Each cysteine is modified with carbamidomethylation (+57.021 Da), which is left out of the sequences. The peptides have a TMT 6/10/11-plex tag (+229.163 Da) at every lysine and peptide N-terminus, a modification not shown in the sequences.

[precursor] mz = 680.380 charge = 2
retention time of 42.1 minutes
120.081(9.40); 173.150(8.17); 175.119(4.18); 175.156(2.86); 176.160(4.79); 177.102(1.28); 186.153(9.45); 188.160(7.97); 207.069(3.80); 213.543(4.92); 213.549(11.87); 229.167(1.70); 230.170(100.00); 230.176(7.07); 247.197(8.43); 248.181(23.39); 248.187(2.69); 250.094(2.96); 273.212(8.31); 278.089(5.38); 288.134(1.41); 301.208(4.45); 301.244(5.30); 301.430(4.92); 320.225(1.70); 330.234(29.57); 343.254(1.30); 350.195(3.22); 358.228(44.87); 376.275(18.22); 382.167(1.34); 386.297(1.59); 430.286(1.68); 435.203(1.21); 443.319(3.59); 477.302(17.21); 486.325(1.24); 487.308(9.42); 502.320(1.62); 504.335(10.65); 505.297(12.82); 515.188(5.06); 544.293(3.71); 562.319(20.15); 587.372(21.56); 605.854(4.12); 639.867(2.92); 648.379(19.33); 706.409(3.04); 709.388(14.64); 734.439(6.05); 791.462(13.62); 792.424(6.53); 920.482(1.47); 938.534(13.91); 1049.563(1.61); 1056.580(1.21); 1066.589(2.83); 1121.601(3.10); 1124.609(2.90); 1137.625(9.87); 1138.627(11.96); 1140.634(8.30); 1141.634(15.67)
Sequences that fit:
1. QFGFM[+15.9949]QK [high, 98%]
Modified residues: oxidation on M5; Formula: C57[13C]8H100N12[15N]2O15S; Theoretical neutral mass: 1358.7422 Da; Explained intensity: 62%; Cleavages seen: 6 of 6; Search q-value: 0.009; Protein match: Inositol 1,4,5-trisphosphate-gated calcium channel ITPR1 (Itpr1, P11881); Taxon: Mus musculus; Observed mass: 1358.745 Da; Stretches of unproven order: none
Interpreted peaks:
120.081 → imm F
230.170 → intact tag
330.234 → a1+
358.228 → b1+
376.275 → y1+
477.302 → a2+
486.325 → y2-H2O+
487.308 → y2-NH3+
504.335 → y2+
505.297 → b2+
562.319 → b3+
587.372 → y3-CH4SO+
648.379 → parent-CH4SO++
709.388 → b4+
734.439 → y4-CH4SO+
791.462 → y5-CH4SO+
792.424 → b5-CH4SO+
920.482 → b6-CH4SO+
938.534 → y6-CH4SO+

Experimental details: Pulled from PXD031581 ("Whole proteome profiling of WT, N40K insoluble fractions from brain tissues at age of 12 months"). The sample originates from Mus musculus. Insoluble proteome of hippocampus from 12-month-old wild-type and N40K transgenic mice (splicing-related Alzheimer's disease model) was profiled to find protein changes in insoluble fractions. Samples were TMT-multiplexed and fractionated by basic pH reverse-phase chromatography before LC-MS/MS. Recorded for this sample: run type: fraction series; material: hippocampus; time: 12 months of age; extract: RIPA-insoluble fraction (8 M urea, 2% SDS); tmt mix: wild type and N40K transgenic; fraction: 32. enzyme=trypsin. For these measurements the instrument was Q Exactive HF and fragmentation was done by HCD.